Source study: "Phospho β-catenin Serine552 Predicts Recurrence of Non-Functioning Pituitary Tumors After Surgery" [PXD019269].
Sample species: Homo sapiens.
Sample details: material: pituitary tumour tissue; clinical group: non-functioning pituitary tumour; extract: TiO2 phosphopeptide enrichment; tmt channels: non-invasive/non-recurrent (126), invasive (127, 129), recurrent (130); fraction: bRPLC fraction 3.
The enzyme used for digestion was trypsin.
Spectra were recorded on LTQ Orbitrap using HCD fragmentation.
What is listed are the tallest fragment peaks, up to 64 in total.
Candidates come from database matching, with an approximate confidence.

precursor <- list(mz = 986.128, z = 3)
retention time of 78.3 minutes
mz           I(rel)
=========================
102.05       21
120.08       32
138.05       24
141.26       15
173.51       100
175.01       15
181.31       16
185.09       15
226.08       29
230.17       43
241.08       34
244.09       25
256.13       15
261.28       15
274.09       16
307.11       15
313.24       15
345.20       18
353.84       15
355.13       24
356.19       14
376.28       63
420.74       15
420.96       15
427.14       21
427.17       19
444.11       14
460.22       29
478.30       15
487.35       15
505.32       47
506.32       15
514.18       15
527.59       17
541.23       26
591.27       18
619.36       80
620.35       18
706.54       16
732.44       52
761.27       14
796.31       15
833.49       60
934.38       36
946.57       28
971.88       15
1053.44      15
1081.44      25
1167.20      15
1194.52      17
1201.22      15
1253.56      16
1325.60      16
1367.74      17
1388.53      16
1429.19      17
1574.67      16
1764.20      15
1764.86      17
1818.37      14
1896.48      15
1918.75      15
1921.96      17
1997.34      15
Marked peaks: 102.05: immonium E | 120.08: immonium F | 230.17: whole tag | 345.20: b_1 | 376.28: y_1 | 460.22: b_2 | 505.32: y_2 | 591.27: b_3 | 619.36: y_3 | 732.44: y_4 | 833.49: y_5 | 934.38: b_6 | 946.57: y_6 | 1053.44: a_7 | 1081.44: b_7 | 1194.52: b_8
Best match: (+229.16)-DN(+0.98)MNDNFLEGEEENELTLNEK(+229.16)
How sure: very high
Calculated monoisotopic mass: 2955.3697 Da
Backbone bonds with an ion: 12 of 20
Measured neutral mass: 2955.362 Da